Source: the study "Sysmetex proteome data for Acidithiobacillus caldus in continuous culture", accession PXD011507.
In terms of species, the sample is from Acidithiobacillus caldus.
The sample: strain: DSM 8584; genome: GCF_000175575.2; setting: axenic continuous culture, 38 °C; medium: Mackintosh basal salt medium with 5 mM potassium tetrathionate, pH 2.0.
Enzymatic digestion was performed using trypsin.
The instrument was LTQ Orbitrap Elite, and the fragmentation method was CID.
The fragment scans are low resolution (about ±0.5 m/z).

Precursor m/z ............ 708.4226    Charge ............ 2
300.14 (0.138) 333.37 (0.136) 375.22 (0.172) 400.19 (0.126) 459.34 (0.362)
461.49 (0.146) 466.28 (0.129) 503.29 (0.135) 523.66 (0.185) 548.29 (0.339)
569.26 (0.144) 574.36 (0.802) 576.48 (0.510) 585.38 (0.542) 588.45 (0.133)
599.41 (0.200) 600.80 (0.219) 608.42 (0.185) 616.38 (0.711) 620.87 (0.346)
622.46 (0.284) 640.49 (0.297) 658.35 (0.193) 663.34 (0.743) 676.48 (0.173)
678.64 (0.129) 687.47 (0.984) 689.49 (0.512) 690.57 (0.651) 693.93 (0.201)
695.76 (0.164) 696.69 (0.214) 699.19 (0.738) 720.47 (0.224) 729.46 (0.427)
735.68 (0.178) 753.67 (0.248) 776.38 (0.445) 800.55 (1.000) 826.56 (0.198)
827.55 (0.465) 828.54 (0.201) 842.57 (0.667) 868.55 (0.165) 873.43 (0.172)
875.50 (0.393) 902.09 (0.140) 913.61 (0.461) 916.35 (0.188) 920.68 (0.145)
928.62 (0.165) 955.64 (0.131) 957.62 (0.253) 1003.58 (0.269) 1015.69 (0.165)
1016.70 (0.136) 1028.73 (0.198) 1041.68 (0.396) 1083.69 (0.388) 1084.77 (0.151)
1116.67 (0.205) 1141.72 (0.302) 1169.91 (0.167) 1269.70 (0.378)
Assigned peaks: 459.34: y4 | 574.36: y5 | 687.47: y6 | 800.55: y7 | 913.61: y8 | 1041.68: y9 | 585.38: y10 2+ | 375.22: b3 | 503.29: b4 | 616.38: b5 | 729.46: b6 | 842.57: b7 | 957.62: b8 | 1028.73: b9 | 1141.72: b10 | 1269.70: b11 | 599.41: b5-NH3 | 588.45: a5 | 699.19: precursor-H2O 2+
First choice: FVQQLLLDAIQK (confidence 99%)
Precursor mass error: +8.6 ppm | Intensity explained: 44% | Backbone bonds with an ion: 10 of 11 | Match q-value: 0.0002 | Observed mass: 1414.831 Da